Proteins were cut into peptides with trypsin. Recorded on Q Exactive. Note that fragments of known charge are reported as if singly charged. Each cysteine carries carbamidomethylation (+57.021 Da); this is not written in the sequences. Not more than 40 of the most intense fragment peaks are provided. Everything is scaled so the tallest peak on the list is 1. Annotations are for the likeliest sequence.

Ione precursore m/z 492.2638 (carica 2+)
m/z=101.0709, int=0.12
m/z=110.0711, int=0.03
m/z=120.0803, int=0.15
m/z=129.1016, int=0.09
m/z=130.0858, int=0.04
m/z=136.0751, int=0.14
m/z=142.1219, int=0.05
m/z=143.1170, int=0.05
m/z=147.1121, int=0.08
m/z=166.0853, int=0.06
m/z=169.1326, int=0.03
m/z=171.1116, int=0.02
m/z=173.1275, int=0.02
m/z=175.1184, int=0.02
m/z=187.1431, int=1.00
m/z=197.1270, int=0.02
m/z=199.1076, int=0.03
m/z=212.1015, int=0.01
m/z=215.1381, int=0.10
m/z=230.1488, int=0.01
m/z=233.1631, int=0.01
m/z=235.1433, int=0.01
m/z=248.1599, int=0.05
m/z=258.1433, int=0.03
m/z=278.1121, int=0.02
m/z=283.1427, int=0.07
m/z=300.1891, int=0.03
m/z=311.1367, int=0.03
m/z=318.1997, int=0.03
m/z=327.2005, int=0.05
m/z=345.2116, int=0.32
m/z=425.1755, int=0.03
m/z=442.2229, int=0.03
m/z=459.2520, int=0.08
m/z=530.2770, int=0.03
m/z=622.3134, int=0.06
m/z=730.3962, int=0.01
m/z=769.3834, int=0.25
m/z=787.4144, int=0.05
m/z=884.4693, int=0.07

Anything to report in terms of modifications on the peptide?
No.

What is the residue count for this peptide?
Its length is 8 residues.

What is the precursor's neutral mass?
By the relation M = (m/z − 1.00728) × 2, M is 982.513 Da.

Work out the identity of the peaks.
y1+ +K 147.1121
y2+ +T 248.1599
y3+ +P 345.2116
y4+ +N 459.2520
y5+ +Y 622.3134
y6+ +F 769.3834
b2+ +TI 215.1381
y1-H2O+ 129.1016
y1-NH3+ 130.0858
y2-H2O+ 230.1488
y3-H2O+ 327.2005
y4-NH3+ 442.2229
b2-H2O+ 197.1270
a2+ 187.1431
PT-CO internal 171.1116
PT internal 199.1076
NP internal 212.1015
YN internal 278.1121
FY-CO internal 283.1427
FY internal 311.1367
immonium F 120.0803
immonium Y 136.0751

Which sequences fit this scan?
TIFYNPTK (99%)